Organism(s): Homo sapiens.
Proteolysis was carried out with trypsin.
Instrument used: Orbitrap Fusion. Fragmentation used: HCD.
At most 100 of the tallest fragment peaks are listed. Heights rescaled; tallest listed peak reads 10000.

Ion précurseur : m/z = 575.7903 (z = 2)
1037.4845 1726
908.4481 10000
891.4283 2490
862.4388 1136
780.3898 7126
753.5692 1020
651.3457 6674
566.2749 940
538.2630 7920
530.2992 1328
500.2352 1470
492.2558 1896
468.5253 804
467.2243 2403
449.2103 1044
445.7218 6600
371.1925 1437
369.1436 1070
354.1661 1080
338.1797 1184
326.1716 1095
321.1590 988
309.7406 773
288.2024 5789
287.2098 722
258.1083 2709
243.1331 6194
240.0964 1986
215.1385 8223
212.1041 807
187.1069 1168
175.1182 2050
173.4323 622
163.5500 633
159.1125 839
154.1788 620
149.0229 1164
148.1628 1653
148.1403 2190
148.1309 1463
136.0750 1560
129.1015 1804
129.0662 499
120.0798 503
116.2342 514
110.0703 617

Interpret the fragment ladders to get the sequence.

The precursor, m/z 575.7903 with charge state 2+, has neutral mass 1149.566 Da.

From a start of water plus a proton (19.018), the y ions read from the C-terminal end:
y1 175.1182: +156.1004 = R
y2 338.1797: +163.0615 = Y
y3 467.2243: +129.0446 = maybe E
y4 538.2630: +71.0387 = A
y5 651.3457: +113.0827 = L/I
y6 780.3898: +129.0441 = E
y7 908.4481: +128.0583 = Q
y8 1037.4845: +129.0364 = E
From: last y ion; to: whole peptide (MH+); difference: 113.09 = L/I

b series, reading in from the N-terminus, initial value a proton (1.007):
b2 243.1331: +242.1258 = a gap, perhaps E + L/I, or K + N
b3 371.1925: +128.0594 = Q
b4 500.2352: +129.0427 = E

Together the steps give LEQELA[129.0446]YR, with each open stretch written as its mass. Read L as L or I.

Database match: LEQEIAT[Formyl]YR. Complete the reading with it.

129.0446 Da is T[Formyl], whose residues add up to 129.043.
Its calculated mass is 1149.567 Da, and the precursor gives 1149.566.

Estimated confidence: 90%
Labelled peaks: 175.12 is y1; 338.18 is y2; 467.22 is y3; 538.26 is y4; 651.35 is y5; 326.17 is y5++; 780.39 is y6; 908.45 is y7; 1037.48 is y8; 243.13 is b2; 371.19 is b3; 500.24 is b4; 321.16 is y2-NH3; 449.21 is y3-H2O; 891.43 is y7-NH3; 445.72 is y7-H2O++; 354.17 is b3-NH3; 215.14 is a2; 240.10 is int(EQ-H2O); 258.11 is int(EQ); 136.08 is imm. Y